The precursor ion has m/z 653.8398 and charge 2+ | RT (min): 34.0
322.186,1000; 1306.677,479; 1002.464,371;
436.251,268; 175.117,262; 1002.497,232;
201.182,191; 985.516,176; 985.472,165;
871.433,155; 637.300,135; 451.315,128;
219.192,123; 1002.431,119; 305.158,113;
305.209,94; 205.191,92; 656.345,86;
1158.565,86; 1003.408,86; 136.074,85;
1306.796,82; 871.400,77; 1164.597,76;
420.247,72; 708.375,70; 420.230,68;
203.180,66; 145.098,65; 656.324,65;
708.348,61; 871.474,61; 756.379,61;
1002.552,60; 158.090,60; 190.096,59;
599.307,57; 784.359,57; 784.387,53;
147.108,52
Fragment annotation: y1+ +R at 175.117, y2+ +F at 322.186, y6+ at 708.375, y7+ +Y at 871.433, b1+ +[iTRAQ8plex]-M at 436.251, b2+ +Y at 599.307, b3+ +G at 656.345, b6+ +ITD at 985.516, y1-NH3+ at 158.090, y2-NH3+ at 305.158, parent+ at 1306.677, imm. Y at 136.074
Sequences that fit:
* [iTRAQ8plex]-MYGITDFR: confident
PTMs: an iTRAQ 8-plex tag on the N-terminus
Chemical formula: C52[13C]7H91N14[15N]O16S
Monoisotopic mass: 1305.6694 Da
Mass error: -3.3 ppm
Matched intensity: 50%
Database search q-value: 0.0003
From protein: Titin (TTN, A0ABI8A553)
Position in protein: 9829-9836
Organism: Felis catus
Precursor neutral mass: 1305.665 Da

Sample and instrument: Sample organism: Felis catus. The protease used was trypsin. The data come from TripleTOF 5600.